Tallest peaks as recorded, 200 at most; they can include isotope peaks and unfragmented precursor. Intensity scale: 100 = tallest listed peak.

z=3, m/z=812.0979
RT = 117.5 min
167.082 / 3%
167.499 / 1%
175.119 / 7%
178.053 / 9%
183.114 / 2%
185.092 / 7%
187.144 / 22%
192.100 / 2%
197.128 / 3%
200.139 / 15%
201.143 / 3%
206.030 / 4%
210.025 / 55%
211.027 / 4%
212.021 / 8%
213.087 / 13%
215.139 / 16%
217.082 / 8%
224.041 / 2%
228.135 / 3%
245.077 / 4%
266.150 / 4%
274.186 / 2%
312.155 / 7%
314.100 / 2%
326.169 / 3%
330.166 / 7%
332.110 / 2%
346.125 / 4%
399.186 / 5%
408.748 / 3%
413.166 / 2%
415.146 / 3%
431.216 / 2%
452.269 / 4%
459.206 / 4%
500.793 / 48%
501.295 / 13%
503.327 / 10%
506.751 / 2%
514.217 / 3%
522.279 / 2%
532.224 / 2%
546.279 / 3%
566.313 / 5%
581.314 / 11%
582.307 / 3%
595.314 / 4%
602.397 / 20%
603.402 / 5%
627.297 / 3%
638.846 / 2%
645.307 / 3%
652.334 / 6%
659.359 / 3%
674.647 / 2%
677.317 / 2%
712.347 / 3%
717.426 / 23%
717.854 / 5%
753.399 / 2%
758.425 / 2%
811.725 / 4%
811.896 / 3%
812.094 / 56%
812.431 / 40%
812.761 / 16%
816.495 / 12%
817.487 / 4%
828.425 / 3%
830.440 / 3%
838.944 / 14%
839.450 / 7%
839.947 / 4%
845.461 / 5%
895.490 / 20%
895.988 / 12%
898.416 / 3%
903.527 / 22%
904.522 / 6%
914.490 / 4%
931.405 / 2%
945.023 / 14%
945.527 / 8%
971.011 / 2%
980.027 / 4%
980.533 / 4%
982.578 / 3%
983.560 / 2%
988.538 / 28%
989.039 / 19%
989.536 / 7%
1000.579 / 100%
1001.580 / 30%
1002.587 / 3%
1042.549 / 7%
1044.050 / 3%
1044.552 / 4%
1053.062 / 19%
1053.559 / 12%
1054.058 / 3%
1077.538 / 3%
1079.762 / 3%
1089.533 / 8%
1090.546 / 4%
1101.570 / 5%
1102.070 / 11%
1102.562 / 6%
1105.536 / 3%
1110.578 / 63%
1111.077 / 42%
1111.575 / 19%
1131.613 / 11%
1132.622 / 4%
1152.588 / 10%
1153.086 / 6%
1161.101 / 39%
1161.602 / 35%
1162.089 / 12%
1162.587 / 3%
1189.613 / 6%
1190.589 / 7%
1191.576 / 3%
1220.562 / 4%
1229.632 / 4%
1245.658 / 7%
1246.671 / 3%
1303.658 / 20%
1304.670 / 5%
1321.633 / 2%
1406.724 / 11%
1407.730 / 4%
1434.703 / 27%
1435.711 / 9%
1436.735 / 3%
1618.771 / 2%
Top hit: ITDESVIRQFNMPSVDVTKVR, probability 0.99
Modified residues: none
Calculated mass: 2433.2686 Da
Precursor error: +1.3 ppm
Matched intensity: 80%
Cleavages seen: 19 of 20
Precursor neutral mass: 2433.272 Da
Marked peaks:
y9: 1000.579
y19^2: 1110.578
prec^3: 812.094
y9^2: 500.793
y19^2 13C: 1111.077
prec^3 13C: 812.431
y20^2: 1161.101
y20^2 13C: 1161.602
y9 13C: 1001.580
y17^2: 988.538
b12: 1434.703
y6: 717.426
y8: 903.527
a2: 187.144
y15^2: 895.490
y5: 602.397
b11: 1303.658
y19^2 13C2: 1111.575
y18^2: 1053.062
y17^2 13C: 989.039
b2: 215.139
prec^3 13C2: 812.761
y16^2: 945.023
y14^2: 838.944
y9^2 13C: 501.295
y15^2 13C: 895.988
y18^2 13C: 1053.559
y7: 816.495
y10: 1131.613
y19-NH3^2: 1102.070
y20-NH3^2: 1152.588
y4: 503.327
b12 13C: 1435.711
TD internal: 217.082
y16^2 13C: 945.527
b3: 330.166
y1: 175.119
y11: 1245.658
PS internal: 185.092
y14^2 13C: 839.450
b3-H2O: 312.155
b9: 1042.549
y17^2 13C2: 989.536
b11^2: 652.334
y19-NH3^2 13C: 1102.562
y20-NH3^2 13C: 1153.086
b10: 1189.613
b11 13C: 1304.670
y5 13C: 603.402
b12^2: 717.854
PSVD internal: 399.186
y19-H2O^2: 1101.570
y10^2: 566.313
y10 13C: 1132.622
y8^2: 452.269
b4: 459.206
y17-NH3^2 13C: 980.533
DE internal: 245.077
y18-H2O^2 13C: 1044.552
b10^2: 595.314
y14^2 13C2: 839.947
TDE internal: 346.125
b8: 914.490
y17-NH3^2: 980.027
y9 13C2: 1002.587
y18-H2O^2: 1044.050
b2-H2O: 197.128
y18^2 13C2: 1054.058
b6-H2O: 627.297
y7^2: 408.748
y11 13C: 1246.671
b6: 645.307
y9-H2O: 982.578
RQFN internal: 546.279
PS-H2O internal: 167.082
y14-NH3^2: 830.440
b14: 1618.771
DES-H2O internal: 314.100
y9-NH3: 983.560
a4: 431.216
DES internal: 332.110
y2: 274.186

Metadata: Species listed for the study: Leishmania tarentolae and Trypanosoma cruzi cruzi. Protease: trypsin. MS/MS acquired on Q Exactive.